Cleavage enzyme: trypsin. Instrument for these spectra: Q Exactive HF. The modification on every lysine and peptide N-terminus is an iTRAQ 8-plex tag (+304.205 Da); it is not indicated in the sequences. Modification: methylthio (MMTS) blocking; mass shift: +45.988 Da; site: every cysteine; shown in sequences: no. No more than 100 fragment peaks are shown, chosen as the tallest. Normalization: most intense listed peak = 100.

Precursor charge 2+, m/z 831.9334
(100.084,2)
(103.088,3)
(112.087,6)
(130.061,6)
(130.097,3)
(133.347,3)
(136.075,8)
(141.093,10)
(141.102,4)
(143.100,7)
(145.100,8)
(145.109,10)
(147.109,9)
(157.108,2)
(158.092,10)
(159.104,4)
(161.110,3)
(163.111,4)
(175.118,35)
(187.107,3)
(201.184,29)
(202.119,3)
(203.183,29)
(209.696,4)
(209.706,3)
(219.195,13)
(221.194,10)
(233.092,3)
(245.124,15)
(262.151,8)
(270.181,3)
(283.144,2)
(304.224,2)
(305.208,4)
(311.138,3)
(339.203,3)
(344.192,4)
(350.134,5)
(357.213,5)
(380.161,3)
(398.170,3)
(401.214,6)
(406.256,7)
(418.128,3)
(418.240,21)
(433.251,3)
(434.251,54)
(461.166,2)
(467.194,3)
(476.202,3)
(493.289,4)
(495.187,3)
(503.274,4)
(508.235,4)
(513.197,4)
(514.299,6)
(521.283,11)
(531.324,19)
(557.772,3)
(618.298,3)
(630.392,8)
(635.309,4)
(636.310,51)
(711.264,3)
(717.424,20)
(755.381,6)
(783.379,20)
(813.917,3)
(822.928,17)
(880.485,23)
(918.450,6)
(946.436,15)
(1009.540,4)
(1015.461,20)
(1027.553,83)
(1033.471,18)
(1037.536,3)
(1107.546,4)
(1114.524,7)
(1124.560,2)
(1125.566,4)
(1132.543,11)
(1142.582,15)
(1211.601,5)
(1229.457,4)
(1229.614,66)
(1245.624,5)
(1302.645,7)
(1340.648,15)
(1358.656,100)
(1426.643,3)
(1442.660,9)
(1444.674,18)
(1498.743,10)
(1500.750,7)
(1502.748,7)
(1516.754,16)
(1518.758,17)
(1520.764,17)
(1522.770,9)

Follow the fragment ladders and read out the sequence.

With m/z 831.9334 and charge 2+, the precursor has a neutral mass of 1661.852 Da.

y-ion series, C-terminus onward, starting at 19.018 (water plus a proton):
y1 175.118: +156.100 = R
y2 262.151: +87.033 = S
y 418.240: +156.089 = a mass that would fit R, or G + V
y 531.324: +113.084 = L/I
y 630.392: +99.068 = V
y 717.424: +87.032 = S
y 880.485: +163.061 = Y
y 1027.553: +147.068 = F
y 1142.582: +115.029 = D
y 1229.614: +87.032 = S
Beyond the last y ion, up to the whole peptide (MH+): 433.25 = E with the terminal +304.21

Beginning at a proton (1.007), read the b ions from the N-terminus:
b1 434.251: +433.244 = E with the terminal +304.21
b2 521.283: +87.032 = S
b3 636.310: +115.027 = D
b4 783.379: +147.069 = F
b5 946.436: +163.057 = Y
b6 1033.471: +87.035 = S
b7 1132.543: +99.072 = V
b8 1245.624: +113.081 = L/I
b9 1302.645: +57.021 = G
The last b ion falls 342.20 short of MH+ minus water, which corresponds to a gap that this step does not resolve

Between the cleavages of b 1302.645 and y 262.151, by the precursor mass: 99.07 = V

Answer: the peptide is ESDFYSVLGVSR, with calculated mass 1661.857 Da. The ladders do not distinguish L from I.

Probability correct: 0.99
Explained peaks:
  1027.553 y(9)
  1229.614 y(11)
  434.251 b(1)
  636.310 b(3)
  175.118 y(1)
  880.485 y(8)
  418.240 y(4)
  1015.461 b(6)-H2O
  783.379 b(4)
  717.424 y(7)
  531.324 y(5)
  1033.471 b(6)
  822.928 precursor-H2O++
  245.124 y(2)-NH3
  946.436 b(5)
  1142.582 y(10)
  1132.543 b(7)
  521.283 b(2)
  158.092 y(1)-NH3
  136.075 imm Y
  262.151 y(2)
  630.392 y(6)
  1114.524 b(7)-H2O
  1302.645 b(9)
  406.256 a(1)
  514.299 y(5)-NH3
  401.214 y(4)-NH3
  112.087 imm R-NH3
  918.450 a(5)
  755.381 a(4)
  1245.624 b(8)
  1211.601 y(11)-H2O
  350.134 int SDF
  357.213 int SVLG
  503.274 b(2)-H2O
  344.192 y(3)-NH3
  1009.540 y(9)-H2O
  1125.566 y(10)-NH3
  513.197 int SDFY
  493.289 a(2)
  270.181 int VLG
  618.298 b(3)-H2O
  187.107 int SV
  380.161 int FYS-H2O
  311.138 int FY
  398.170 int FYS
  283.144 int FY-CO
  157.108 y(1)-H2O
  1124.560 y(10)-H2O